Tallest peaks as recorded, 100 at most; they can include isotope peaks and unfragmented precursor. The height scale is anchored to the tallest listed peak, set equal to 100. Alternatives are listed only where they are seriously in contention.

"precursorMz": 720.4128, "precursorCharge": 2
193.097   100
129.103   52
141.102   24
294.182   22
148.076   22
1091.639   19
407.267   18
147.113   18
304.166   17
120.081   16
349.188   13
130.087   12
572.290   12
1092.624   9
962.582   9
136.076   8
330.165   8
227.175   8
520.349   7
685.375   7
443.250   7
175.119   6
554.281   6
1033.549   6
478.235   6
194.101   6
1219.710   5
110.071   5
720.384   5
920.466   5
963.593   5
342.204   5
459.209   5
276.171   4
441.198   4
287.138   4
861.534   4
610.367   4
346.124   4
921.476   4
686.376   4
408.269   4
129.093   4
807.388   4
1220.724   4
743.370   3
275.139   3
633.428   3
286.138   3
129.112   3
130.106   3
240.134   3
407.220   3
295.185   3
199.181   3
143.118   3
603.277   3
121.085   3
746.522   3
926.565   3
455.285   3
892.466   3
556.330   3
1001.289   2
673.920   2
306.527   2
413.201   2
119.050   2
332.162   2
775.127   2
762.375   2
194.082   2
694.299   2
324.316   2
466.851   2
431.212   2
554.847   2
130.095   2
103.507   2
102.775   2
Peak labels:
a1: 193.097
y1-H2O: 129.103
y2: 294.182
y9: 1091.639
y3: 407.267
y1: 147.113
Imm-F: 120.081
b2: 349.188
y1-NH3: 130.087
y8: 962.582
Imm-Y: 136.076
int TDL: 330.165
int LL: 227.175
y4: 520.349
int TDLL: 443.250
b8: 1033.549
b3: 478.235
a1+i: 194.101
y10: 1219.710
b7: 920.466
y8+i: 963.593
int DLL: 342.204
int ETDL: 459.209
y2-H2O: 276.171
y7: 861.534
y10^2: 610.367
int ETD: 346.124
b7+i: 921.476
y3+i: 408.269
b6: 807.388
y10+i: 1220.724
y5: 633.428
y2+i: 295.185
int LL-CO: 199.181
Imm-F+i: 121.085
y6: 746.522
int DLLI: 455.285
b2-NH3: 332.162
b5: 694.299
Best candidate: (+57.02)-YKETDLLILFK
Confidence: strong, 85%
Close rivals: something unlisted (very weak, 15%)
Molecular formula: C69H110N14O19; Calculated monoisotopic mass: 1438.8072 Da; Error: +2.7 ppm; Intensity explained: 68%; Cleavages seen: 10 of 10; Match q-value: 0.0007; From protein: Lupus La protein (SSB, P05455); Position in protein: 175-185; Protein's organism: Homo sapiens

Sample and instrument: Organisms in this study: Escherichia coli and Homo sapiens. Experimental condition: strain: HEK-293; material: cells; method: Q Exactive, data-dependent HCD, unlabeled. enzyme=trypsin. Fragmented using HCD.